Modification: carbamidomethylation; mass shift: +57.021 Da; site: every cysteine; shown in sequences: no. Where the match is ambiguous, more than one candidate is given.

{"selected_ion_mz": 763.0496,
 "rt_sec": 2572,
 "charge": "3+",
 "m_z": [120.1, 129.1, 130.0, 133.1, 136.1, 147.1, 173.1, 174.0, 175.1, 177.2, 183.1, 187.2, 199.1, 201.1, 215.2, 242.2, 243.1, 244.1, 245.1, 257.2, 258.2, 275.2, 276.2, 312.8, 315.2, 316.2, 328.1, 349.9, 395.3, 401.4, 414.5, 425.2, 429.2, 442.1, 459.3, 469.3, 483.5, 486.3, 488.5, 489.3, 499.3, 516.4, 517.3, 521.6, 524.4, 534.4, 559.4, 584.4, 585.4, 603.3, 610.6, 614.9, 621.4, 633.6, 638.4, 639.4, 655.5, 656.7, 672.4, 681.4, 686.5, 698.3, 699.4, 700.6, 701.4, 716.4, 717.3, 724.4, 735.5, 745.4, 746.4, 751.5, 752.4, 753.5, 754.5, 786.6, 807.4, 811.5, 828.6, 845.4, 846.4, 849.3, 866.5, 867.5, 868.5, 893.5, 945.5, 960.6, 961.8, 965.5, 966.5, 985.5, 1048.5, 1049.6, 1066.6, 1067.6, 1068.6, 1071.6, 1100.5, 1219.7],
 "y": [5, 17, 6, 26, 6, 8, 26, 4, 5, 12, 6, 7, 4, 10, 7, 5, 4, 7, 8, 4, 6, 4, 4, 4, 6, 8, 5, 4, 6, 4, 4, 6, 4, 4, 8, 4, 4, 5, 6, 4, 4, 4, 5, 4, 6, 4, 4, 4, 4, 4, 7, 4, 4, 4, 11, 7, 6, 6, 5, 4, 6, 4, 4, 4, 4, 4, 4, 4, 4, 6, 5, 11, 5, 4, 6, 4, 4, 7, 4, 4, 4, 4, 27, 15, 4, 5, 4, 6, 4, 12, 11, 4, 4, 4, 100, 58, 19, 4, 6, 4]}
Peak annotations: none
Likeliest peptide: none found
Precursor neutral mass: 2286.127 Da

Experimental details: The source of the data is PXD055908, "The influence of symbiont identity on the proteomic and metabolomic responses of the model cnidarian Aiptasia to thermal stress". The sample under study is from Exaiptasia diaphana. Conditions of this sample: material: host tissue fraction (symbionts removed). Digested with trypsin. The measurements used Orbitrap Fusion Lumos as the mass spectrometer and HCD for fragmentation. Expect fragment mass errors of up to 0.5 m/z.